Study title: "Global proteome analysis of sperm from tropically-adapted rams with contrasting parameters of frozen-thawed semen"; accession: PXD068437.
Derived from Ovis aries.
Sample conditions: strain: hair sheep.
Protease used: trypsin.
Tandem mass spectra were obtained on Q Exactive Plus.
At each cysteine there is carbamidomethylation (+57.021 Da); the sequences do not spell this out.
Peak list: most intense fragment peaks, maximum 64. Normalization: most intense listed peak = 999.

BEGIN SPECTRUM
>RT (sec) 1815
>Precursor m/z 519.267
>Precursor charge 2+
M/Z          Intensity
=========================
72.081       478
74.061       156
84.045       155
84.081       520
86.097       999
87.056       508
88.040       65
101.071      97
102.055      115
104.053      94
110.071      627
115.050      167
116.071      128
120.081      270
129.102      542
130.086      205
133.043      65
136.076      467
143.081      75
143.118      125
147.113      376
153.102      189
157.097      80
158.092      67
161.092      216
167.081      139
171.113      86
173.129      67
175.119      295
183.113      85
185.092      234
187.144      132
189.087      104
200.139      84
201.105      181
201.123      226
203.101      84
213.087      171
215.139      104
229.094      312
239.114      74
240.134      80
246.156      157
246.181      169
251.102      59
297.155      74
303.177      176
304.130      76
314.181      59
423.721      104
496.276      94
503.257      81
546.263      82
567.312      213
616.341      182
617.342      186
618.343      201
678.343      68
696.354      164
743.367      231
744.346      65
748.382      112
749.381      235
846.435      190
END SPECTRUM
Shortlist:
* GGNLEASYVK 0.99
Mods: none
Bond coverage: 7 of 9
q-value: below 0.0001
Order not fixed by the main ion series: S7-Y8
Interpreted peaks: immonium V = 72.081 | immonium E-18 = 84.045 | immonium K-17 = 84.081 | immonium L/I = 86.097 | a2 = 87.056 | immonium E = 102.055 | b2 = 115.050 | y1-18 = 129.102 | y1-17 = 130.086 | immonium Y = 136.076 | y1 = 147.113 | b3 = 229.094 | y2 = 246.181 | y4 = 496.276 | y5 = 567.312 | y6-18 = 678.343 | y6 = 696.354